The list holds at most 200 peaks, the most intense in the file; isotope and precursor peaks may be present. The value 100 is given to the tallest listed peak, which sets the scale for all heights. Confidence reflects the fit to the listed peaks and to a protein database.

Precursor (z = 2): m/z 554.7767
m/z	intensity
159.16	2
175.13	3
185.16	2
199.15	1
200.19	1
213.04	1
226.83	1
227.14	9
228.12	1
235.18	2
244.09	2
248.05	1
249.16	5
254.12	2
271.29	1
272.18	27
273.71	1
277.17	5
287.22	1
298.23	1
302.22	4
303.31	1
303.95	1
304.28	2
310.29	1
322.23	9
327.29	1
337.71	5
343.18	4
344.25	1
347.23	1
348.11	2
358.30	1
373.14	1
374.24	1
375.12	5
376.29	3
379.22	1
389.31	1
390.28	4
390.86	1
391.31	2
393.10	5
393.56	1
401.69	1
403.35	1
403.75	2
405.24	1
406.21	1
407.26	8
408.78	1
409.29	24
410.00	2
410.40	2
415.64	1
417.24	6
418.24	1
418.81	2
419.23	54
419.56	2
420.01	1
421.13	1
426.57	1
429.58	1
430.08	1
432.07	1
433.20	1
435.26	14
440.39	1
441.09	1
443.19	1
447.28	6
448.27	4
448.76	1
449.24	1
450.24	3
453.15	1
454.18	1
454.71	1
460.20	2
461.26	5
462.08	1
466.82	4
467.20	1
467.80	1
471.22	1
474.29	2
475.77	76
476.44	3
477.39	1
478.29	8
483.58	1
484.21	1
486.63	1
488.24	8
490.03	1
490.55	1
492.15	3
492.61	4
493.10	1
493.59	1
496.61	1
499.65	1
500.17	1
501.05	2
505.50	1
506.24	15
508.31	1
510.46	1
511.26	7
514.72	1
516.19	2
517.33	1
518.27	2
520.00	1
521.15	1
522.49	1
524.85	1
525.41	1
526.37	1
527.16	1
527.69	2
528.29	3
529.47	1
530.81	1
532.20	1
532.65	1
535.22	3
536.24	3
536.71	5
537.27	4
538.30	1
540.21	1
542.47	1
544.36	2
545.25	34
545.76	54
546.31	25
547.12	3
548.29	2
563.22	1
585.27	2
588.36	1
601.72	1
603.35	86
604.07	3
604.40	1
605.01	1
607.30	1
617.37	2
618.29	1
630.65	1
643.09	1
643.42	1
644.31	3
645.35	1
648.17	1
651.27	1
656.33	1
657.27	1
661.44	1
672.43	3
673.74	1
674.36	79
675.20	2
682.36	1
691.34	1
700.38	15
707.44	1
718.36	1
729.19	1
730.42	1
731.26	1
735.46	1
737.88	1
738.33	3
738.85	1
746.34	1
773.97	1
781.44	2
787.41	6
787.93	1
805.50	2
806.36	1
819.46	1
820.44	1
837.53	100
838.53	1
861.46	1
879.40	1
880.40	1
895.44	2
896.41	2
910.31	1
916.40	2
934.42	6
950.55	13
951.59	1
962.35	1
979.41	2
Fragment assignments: 175.13: y1+ +R, 322.23: y2+ +F, 409.29: y3+ +S, 603.35: y5+ +GH, 302.22: y5++, 674.36: y6+ +A, 337.71: y6++, 837.53: y7+ +Y, 419.23: y7++, 950.55: y8+ +I, 475.77: y8++, 511.26: y9++ +A, 272.18: b3+ +SAI, 435.26: b4+ +Y, 506.24: b5+ +A, 700.38: b7+ +GH, 787.41: b8+ +S, 934.42: b9+ +F, 528.29: y4-H2O+, 585.27: y5-H2O+, 417.24: b4-H2O+, 488.24: b5-H2O+, 407.26: a4+, 478.29: a5+, 672.43: a7+, 545.76: prec-H2O++, 418.24: b4-H2O+ iso1, 529.47: y4-H2O+ iso1, 675.20: y6+ iso1, 838.53: y7+ iso1, 951.59: y8+ iso1
Sequences that fit:
1. SAIYAGHSFR (prob. 99%)
Modifications: none
Formula: C50H73N15O14
Explained intensity: 67%
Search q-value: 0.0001
From protein: phosphopyruvate hydratase (AB1Y20_006690, A0AB34IZ43)
Precursor neutral mass: 1107.539 Da
Order taken from the database: G6-H7

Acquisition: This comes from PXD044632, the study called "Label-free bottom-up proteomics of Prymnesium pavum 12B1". Sampled organism(s): Prymnesium parvum. Experimental condition: strain: 12B1; material: lyophilized cell pellet; extract: tryptic peptides (urea/SDS lysate). enzyme=trypsin. Recorded with CID fragmentation (instrument: Orbitrap Fusion). Fragments were measured at unit resolution, so match them within 0.5 m/z.